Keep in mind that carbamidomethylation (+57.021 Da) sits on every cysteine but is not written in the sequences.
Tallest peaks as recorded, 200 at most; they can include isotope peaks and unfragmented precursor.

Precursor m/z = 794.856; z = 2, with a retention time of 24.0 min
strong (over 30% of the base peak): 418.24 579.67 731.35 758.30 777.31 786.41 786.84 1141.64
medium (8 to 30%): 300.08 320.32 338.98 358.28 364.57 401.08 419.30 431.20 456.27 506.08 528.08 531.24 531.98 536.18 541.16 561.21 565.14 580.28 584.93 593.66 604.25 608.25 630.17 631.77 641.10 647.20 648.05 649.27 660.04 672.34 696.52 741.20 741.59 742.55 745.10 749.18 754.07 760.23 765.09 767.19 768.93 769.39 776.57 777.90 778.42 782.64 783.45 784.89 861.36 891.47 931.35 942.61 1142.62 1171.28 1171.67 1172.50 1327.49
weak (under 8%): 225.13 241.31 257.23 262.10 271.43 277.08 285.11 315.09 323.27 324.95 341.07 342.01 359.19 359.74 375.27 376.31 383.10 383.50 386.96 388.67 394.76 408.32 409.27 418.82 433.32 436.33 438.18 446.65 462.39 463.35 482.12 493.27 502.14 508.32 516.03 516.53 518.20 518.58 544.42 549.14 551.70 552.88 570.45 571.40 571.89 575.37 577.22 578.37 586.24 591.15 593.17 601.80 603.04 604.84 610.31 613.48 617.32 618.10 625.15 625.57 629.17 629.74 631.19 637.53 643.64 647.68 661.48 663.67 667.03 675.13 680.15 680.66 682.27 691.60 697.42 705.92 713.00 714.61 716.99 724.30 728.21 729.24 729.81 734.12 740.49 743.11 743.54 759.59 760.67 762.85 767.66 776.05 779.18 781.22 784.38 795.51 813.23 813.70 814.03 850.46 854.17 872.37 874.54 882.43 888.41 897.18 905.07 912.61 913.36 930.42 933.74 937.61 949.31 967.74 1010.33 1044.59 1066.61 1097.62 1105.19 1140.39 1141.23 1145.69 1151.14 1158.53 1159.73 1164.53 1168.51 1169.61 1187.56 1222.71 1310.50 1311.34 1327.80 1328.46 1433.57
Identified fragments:
m/z 418.24: y3
m/z 786.84: p-NH3^2
m/z 579.67: y10^2
m/z 758.30: y6-H2O
m/z 776.57: y6
m/z 672.34: y12^2
m/z 531.24: y9^2
m/z 931.35: y8-NH3
m/z 1171.28: b11
m/z 641.10: b6
m/z 891.47: y7
m/z 1327.49: b12
m/z 431.20: b4
m/z 647.20: y5
m/z 528.08: b5
m/z 1310.50: b12-NH3
m/z 262.10: y2
m/z 930.42: y8-H2O
m/z 285.11: b3-H2O
m/z 1311.34: b12-NH3 isotope
m/z 1158.53: y10
Match: MNGQPLGDENDRSR
How sure: 0.99
Modifications: none
Chemical formula: C61H101N23O25S
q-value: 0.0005
Measured neutral mass: 1587.697 Da
Residues whose order the peaks leave open: M1-N2, G3-Q4, N10-D11, S13-R14

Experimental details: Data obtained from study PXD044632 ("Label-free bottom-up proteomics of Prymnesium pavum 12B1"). This one is from Prymnesium parvum. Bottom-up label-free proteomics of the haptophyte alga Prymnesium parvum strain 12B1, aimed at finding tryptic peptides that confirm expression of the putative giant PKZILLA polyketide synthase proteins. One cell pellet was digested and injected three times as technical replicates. Sample conditions: strain: 12B1; material: lyophilized cell pellet; extract: tryptic peptides (urea/SDS lysate). Peptides were produced with trypsin as the protease. Spectra were recorded on Orbitrap Fusion using CID fragmentation. Fragments were measured at unit resolution, so match them within 0.5 m/z.